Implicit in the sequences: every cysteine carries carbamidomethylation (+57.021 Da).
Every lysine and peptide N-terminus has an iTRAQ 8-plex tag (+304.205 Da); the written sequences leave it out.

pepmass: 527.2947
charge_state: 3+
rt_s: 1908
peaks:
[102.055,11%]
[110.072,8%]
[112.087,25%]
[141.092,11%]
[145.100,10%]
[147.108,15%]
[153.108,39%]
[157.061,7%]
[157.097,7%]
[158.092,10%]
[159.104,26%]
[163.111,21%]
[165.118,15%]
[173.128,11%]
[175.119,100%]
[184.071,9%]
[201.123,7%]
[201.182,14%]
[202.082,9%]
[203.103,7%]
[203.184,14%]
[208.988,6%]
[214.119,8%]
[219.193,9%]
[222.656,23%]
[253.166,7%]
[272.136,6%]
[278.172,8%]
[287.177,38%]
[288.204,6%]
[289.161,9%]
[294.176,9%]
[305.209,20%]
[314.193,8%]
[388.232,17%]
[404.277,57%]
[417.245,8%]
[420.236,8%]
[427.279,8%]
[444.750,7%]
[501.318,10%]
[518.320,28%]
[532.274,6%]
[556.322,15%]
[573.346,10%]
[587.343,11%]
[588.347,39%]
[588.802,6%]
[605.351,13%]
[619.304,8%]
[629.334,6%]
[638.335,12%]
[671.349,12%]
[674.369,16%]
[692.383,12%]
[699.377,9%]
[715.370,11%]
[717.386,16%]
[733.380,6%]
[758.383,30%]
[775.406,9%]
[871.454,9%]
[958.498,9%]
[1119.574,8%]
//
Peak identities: 175.119 (y1), 222.656 (y3 2+), 573.346 (y4), 287.177 (y4 2+), 775.406 (y6), 444.750 (y7 2+), 588.802 (y10 2+), 404.277 (b1), 518.320 (b2), 605.351 (b3), 692.383 (b4), 158.092 (y1-NH3), 314.193 (y2-NH3), 427.279 (y3-NH3), 556.322 (y4-NH3), 278.172 (y4-H2O 2+), 671.349 (y5-NH3), 758.383 (y6-NH3), 958.498 (y8-NH3), 587.343 (b3-H2O), 173.128 (SL-CO internal), 184.071 (NS-H2O internal), 201.123 (SL internal), 202.082 (NS internal), 102.055 (immonium E), 112.087 (immonium R-NH3)
Assignment: VNSSLSDELRR (0.99)
Modifications: only the fixed ones | Molecular formula: C58[13C]7H114N21[15N]O23 | Precursor error: -0.6 ppm | Bonds covered: 8 of 10 | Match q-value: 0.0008 | Order taken from the database: S6-D7, L9-R10

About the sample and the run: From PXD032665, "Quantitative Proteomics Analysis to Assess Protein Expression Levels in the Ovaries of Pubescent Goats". Sample species: Capra hircus. Sample details: strain: Anhui white goat; material: ovary; itraq mix: prepubertal and pubertal ovaries. enzyme=trypsin. Analysis was carried out on Q Exactive HF.